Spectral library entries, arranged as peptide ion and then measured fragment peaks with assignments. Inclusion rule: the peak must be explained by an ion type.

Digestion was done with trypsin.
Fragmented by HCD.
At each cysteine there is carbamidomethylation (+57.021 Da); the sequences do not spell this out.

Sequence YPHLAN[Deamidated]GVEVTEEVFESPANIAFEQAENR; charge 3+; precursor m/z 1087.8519
175.118 3% <y1>; 186.087 3% <internal AN>; 203.102 3% <internal TE-CO>
219.149 3% <internal VF-CO>; 231.097 7% <internal TE>; 247.144 3% <internal VF>
249.123 3% <internal FE-CO>; 259.092 5% <internal EE>; 277.118 7% <internal FE>
283.139 12% <internal PAN>; 289.161 9% <y2>; 346.139 3% <internal FES-H2O>
360.139 12% <internal TEE>; 364.149 6% <internal FES>; 370.172 5% <internal SPAN>
396.223 6% <internal PANI>; 398.181 3% <b3>; 418.204 7% <y3>
459.208 6% <internal EVTE>; 467.261 3% <internal PANIA>; 489.241 12% <y4>
541.269 3% <b10^2>; 582.302 7% <b5>; 582.788 5% <b11-H2O^2>
617.299 15% <y5>; 647.310 8% <b12-H2O^2>; 656.314 7% <b12^2>
656.814 8% <b12^2 isotope>; 671.825 4% <y12-NH3^2>; 680.336 11% <y12^2>
697.329 7% <b6>; 711.829 4% <b13-H2O^2>; 720.835 26% <b13^2>
723.851 7% <y13^2>; 746.342 23% <y6>; 770.369 11% <b14^2>
853.419 7% <b8>; 893.410 34% <y7>; 908.422 3% <b16^2>
947.421 3% <y8-NH3>; 964.447 83% <y8>; 982.462 12% <b9>
1053.529 3% <a10>; 1077.531 21% <y9>; 1081.530 21% <b10>
1149.550 4% <b21^2>; 1164.569 3% <b11-H2O>; 1182.576 6% <b11>
1183.580 7% <b11 isotope>; 1191.573 18% <y10>; 1262.609 11% <y11>
1311.619 7% <b12>; 1342.635 6% <y12-NH3>; 1359.662 100% <y12>
1429.668 4% <y13-NH3>; 1440.661 18% <b13>; 1446.694 43% <y13>
1522.717 3% <b14-NH3>; 1539.730 19% <b14>; 1557.729 4% <y14-H2O>
1558.720 5% <y14-NH3>; 1575.735 18% <y14>; 1686.802 4% <b15>
1687.800 8% <b15 isotope>; 1722.804 17% <y15>; 1815.835 7% <b16>
1885.861 3% <b17-NH3>; 1902.875 6% <b17>; 1903.874 11% <b17 isotope>
ID confidence: very strong, 99%